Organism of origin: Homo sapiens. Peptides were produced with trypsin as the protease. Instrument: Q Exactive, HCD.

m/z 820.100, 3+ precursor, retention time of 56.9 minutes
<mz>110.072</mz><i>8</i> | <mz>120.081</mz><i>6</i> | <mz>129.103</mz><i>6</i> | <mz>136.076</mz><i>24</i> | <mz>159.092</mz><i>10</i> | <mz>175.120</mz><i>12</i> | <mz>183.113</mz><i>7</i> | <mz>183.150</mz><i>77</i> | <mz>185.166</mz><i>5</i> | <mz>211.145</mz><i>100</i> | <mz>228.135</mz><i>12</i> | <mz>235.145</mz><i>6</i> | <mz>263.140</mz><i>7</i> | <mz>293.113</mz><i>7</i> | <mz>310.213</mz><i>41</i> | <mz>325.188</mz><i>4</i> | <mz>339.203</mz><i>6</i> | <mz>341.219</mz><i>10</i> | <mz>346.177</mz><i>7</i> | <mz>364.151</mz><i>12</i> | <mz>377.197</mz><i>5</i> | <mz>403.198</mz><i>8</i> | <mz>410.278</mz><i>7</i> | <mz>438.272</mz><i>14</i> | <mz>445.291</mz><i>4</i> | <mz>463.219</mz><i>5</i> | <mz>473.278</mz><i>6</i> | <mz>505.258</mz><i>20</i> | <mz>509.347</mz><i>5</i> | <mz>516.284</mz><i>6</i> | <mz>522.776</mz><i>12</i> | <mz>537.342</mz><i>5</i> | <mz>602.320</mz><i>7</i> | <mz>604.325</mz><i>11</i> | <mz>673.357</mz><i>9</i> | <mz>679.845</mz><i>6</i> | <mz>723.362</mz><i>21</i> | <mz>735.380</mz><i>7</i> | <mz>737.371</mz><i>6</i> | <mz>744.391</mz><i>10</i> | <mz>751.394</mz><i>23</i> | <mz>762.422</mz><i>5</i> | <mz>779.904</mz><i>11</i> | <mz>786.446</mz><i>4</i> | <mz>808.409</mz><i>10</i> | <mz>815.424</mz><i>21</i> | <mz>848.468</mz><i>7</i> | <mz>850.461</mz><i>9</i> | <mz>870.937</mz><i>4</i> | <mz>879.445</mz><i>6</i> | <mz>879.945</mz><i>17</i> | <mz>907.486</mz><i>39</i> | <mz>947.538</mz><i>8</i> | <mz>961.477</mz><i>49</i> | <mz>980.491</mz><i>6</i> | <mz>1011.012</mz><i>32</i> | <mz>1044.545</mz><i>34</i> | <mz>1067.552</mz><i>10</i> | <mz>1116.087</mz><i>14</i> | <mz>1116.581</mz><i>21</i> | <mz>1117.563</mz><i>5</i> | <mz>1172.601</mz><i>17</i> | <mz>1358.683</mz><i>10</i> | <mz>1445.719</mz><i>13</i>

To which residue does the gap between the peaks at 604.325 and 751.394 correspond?
Gap: 147.069 | Match: phenylalanine (F) | Residue mass: 147.068

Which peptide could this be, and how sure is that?
AGVPLVYEALSWQHGVFVGAAMR, 99%

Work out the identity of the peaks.
mz,ion
110.072,imm(H)
120.081,imm(F)
136.076,imm(Y)
159.092,imm(W)
175.120,y1
183.150,PL-CO internal
211.145,PL internal
228.135,b3
235.145,VY-CO internal
263.140,VY internal
293.113,YE internal
310.213,VPL internal
325.188,b4
364.151,YEA internal
377.197,y3
410.278,a5
438.272,b5
463.219,VYEA internal
473.278,PLVY internal
505.258,y5
509.347,a6
522.776,y10^2
537.342,b6
602.320,PLVYE internal
604.325,y6
673.357,PLVYEA internal
679.845,y12^2
723.362,y13^2
744.391,y20^3
751.394,y7
779.904,y14^2
815.424,y15^2
850.461,y8
870.937,y16-H2O^2
879.945,y16^2
907.486,y9
961.477,y17^2
1011.012,y18^2
1044.545,y10
1067.552,y19^2
1116.087,y20^2
1116.581,y20^2 M+1
1172.601,y11
1358.683,y12
1445.719,y13